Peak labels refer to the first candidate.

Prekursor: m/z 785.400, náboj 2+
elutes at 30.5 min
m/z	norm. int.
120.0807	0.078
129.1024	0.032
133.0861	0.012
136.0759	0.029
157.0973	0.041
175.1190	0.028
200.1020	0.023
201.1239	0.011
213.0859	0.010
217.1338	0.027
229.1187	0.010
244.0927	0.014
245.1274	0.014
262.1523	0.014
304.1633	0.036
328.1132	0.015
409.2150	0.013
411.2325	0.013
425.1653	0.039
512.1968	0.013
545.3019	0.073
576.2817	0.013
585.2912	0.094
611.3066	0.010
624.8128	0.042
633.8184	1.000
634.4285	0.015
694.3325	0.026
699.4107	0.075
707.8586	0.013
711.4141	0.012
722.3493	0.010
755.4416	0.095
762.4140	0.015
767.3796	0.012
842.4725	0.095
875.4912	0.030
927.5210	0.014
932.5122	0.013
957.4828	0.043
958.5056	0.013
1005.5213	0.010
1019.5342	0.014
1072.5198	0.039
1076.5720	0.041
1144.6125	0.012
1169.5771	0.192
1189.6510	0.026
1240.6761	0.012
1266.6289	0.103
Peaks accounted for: y1 +R at 175.1190, y2 +S at 262.1523, y5 +PVS at 545.3019, y7 +PL at 755.4416, y8 +S at 842.4725, y9 +D at 957.4828, y10 +D at 1072.5198, y11 +P at 1169.5771, y11++ at 585.2912, y12 +P at 1266.6289, y12++ at 633.8184, b1 +[+43.0058]-L at 157.0973, b2 +F at 304.1633, y2-NH3 at 245.1274, y11-H2O++ at 576.2817, y12-H2O++ at 624.8128, a1 at 129.1024, internal PD at 213.0859, internal PDD at 328.1132, internal PPDD at 425.1653, internal PPDDS at 512.1968, immonium F at 120.0807
Possible sequences: {"[+43.0058]-LFPPDDSPLPVSSR": 0.99}
Mods: carbamylation on the N-terminus
Molecular formula: C70H108N18O23
Calculated mass: 1568.7835 Da
Explained intensity: 80%
Cleavages seen: 10 of 13
Taxon: Homo sapiens
Neutral mass: 1568.785 Da

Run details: Sample from Homo sapiens. Experimental condition: run type: fraction series; strain: HEK293; material: cells; fraction: 02. Digest: trypsin. Fragmentation was carried out by HCD.